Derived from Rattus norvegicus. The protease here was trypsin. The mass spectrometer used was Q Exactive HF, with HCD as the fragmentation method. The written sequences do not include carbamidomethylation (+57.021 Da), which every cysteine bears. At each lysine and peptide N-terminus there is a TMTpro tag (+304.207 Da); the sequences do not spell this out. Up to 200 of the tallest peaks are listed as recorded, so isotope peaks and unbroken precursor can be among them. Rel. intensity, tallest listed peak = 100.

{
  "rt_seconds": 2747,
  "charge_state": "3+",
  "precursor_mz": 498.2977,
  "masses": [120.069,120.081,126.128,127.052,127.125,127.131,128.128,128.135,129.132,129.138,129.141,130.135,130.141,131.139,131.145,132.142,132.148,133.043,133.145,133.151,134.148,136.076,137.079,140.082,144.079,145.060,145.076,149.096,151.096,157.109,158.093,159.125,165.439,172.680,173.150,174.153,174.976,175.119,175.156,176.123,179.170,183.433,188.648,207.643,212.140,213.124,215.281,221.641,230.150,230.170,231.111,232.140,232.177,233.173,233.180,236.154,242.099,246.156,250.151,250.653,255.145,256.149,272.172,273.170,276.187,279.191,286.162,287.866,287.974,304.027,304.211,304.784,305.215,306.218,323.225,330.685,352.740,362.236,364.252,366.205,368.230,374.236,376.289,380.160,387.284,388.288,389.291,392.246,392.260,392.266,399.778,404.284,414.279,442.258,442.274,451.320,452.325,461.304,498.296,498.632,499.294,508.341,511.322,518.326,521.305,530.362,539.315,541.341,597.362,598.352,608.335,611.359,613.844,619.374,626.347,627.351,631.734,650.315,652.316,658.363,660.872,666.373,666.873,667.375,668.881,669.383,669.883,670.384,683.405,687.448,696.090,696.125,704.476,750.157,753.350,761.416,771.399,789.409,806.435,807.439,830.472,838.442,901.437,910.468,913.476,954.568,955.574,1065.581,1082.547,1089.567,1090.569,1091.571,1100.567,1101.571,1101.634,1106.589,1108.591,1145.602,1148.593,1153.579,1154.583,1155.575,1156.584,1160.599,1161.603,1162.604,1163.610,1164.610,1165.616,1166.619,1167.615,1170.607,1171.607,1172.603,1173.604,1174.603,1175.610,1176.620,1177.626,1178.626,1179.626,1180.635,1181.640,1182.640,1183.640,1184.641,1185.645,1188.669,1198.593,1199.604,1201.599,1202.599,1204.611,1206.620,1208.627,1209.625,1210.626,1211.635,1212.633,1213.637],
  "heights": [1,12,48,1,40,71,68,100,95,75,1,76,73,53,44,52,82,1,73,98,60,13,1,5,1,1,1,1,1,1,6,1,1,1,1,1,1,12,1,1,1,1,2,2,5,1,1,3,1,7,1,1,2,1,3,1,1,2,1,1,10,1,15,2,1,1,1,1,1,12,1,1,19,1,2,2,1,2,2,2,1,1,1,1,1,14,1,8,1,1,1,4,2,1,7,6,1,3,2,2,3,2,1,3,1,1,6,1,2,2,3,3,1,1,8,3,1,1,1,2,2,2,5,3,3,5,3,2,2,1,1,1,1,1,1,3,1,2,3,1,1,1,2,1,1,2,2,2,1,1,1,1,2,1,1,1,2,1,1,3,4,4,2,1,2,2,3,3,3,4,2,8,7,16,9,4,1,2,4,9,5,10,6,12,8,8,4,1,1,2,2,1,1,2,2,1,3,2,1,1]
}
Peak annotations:
120.081	imm F
126.128	reporter ion
127.125	reporter ion
127.131	reporter ion
128.128	reporter ion
128.135	reporter ion
129.132	reporter ion
129.138	reporter ion
129.141	reporter ion
130.135	reporter ion
130.141	reporter ion
131.139	reporter ion
131.145	reporter ion
132.142	reporter ion
132.148	reporter ion
133.145	reporter ion
133.151	reporter ion
134.148	reporter ion
136.076	imm Y
137.079	imm Y isotope
157.109	y1-H2O+
158.093	y1-NH3+
175.119	y1+
176.123	y1+ isotope
255.145	y2-NH3+
256.149	y2-NH3+ isotope
272.172	y2+
305.215	tag ion
306.218	tag ion isotope
352.740	y3++
364.252	a1+
392.246	b1+
498.296	precursor+++
498.632	precursor+++ isotope
511.322	a2+
521.305	b2-H2O+
539.315	b2+
598.352	a3+
608.335	b3-H2O+
611.359	b5++
626.347	b3+
627.351	b3+ isotope
683.405	internal-SYK
687.448	y3-NH3+
704.476	y3+
761.416	a4+
771.399	b4-H2O+
789.409	b4+
830.472	internal-FSYK
954.568	y5+
1101.634	y6+
Match: SFSYKPR
ID confidence: 0.99
PTMs: only the fixed ones
Error: +1.2 ppm
Explained intensity: 77%
Backbone bonds with an ion: 6 of 6
Neutral mass: 1491.871 Da
Order not shown by the fragments: none